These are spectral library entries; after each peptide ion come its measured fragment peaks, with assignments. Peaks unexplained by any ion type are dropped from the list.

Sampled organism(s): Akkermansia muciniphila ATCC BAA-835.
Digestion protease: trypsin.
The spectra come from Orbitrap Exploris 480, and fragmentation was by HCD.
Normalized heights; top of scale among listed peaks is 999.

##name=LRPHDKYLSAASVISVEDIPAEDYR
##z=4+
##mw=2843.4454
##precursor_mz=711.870
MZ | RelativeIntensity | annotation
750.341 | 999 | y6
375.674 | 325 | y6++
991.523 | 267 | b18++
719.893 | 247 | b13++
338.182 | 217 | y2
810.947 | 217 | b15-H2O++
670.359 | 205 | b12++
776.434 | 149 | b14++
978.454 | 137 | y8
661.357 | 121 | b18+++
819.949 | 116 | b15++
653.284 | 94 | y5
1107.498 | 90 | y9
344.144 | 79 | int(VED)
270.192 | 67 | b2
136.075 | 63 | imm Y
863.422 | 63 | y7
860.483 | 57 | b16-H2O++
413.165 | 55 | int(PAED)
253.164 | 54 | b2-NH3
187.108 | 54 | int(SV)
431.175 | 54 | int(SVED)
860.974 | 53 | b16-NH3++
201.122 | 53 | int(LS)
159.113 | 51 | int(SV-CO)
547.301 | 48 | b9-NH3++
626.839 | 48 | b11++
619.334 | 47 | b5
902.444 | 45 | y17-H2O++
982.521 | 43 | b18-H2O++
731.386 | 41 | b20+++
169.098 | 40 | int(PA)
582.253 | 40 | y4
245.077 | 39 | int(ED)
869.485 | 37 | b16++
Assignment confidence: high, 99%

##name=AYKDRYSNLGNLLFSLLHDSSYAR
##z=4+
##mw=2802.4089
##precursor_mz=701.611
MZ | RelativeIntensity | annotation
835.368 | 999 | y7
648.322 | 796 | y11++
207.113 | 681 | a2
704.864 | 635 | y12++
136.075 | 587 | imm Y
418.188 | 560 | y7++
838.418 | 496 | y15-NH3++
948.454 | 453 | y8
846.938 | 428 | y15++
641.811 | 424 | b11++
857.116 | 350 | y22+++
583.283 | 333 | y5
1148.567 | 297 | y10
574.787 | 285 | y10++
1295.636 | 270 | y11
200.139 | 262 | int(NL-CO)
761.404 | 237 | y13++
110.071 | 231 | imm H
998.465 | 219 | b8
285.155 | 219 | int(NLG)
697.604 | 207 | parent-NH3++++ isotope
499.737 | 207 | b8++
697.359 | 206 | parent-NH3++++
120.081 | 201 | imm F
818.429 | 186 | y14++
474.730 | 178 | y8++
228.134 | 175 | int(NL)
754.897 | 168 | b13++
235.108 | 151 | b2
1061.541 | 150 | y9
584.791 | 134 | b10++
175.119 | 130 | y1
556.275 | 120 | b9++
689.843 | 113 | b12-NH3++
862.948 | 109 | b15-H2O++
Assignment confidence: high, 99%

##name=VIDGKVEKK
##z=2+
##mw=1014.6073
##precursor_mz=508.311
MZ | RelativeIntensity | annotation
129.102 | 999 | y1-H2O
803.462 | 708 | y7
185.165 | 445 | a2
458.776 | 163 | y8++
688.437 | 143 | y6
402.234 | 132 | y7++
213.159 | 109 | b2
916.545 | 99 | y8
101.107 | 99 | imm K
275.207 | 89 | y2
785.449 | 77 | y7-H2O
741.409 | 69 | b7
147.113 | 69 | y1
344.719 | 53 | y6++
400.218 | 52 | int(DGKV)
503.321 | 47 | y4
449.770 | 45 | y8-H2O++
130.086 | 35 | y1-NH3
404.250 | 33 | y3
386.241 | 27 | y3-H2O
612.371 | 26 | b6
301.151 | 23 | int(DGK)
Assignment confidence: high, 99%

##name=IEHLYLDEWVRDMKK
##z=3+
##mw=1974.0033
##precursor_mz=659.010
MZ | RelativeIntensity | annotation
578.299 | 999 | y13+++
380.193 | 881 | b3
129.102 | 819 | y1-H2O
110.071 | 718 | imm H
741.874 | 718 | y11++
798.417 | 681 | y12++
147.113 | 587 | y1
866.947 | 472 | y13++
251.150 | 393 | int(HL)
130.086 | 380 | y1-NH3
215.139 | 296 | a2
406.247 | 267 | y3
223.155 | 253 | int(HL-CO)
785.385 | 235 | b12++
493.277 | 226 | b4
267.109 | 222 | int(EH)
546.286 | 220 | y8++
362.182 | 164 | b3-H2O
653.336 | 156 | parent-NH3+++
249.159 | 156 | int(LY-CO)
243.134 | 145 | b2
136.075 | 144 | imm Y
656.339 | 138 | b5
621.315 | 135 | y14+++
1091.559 | 133 | y8
1206.596 | 129 | y9
858.428 | 126 | y13-NH3++
931.469 | 125 | y14++
159.092 | 116 | imm W
1482.740 | 112 | y11
277.154 | 112 | int(LY)
275.207 | 107 | y2
249.098 | 105 | int(EH-H2O)
884.448 | 103 | b7
733.368 | 103 | y11-NH3++
732.868 | 100 | y11-H2O++
465.282 | 98 | a4
531.271 | 94 | int(RDMK)
481.767 | 91 | y7++
914.960 | 88 | b14++
Assignment confidence: high, 99%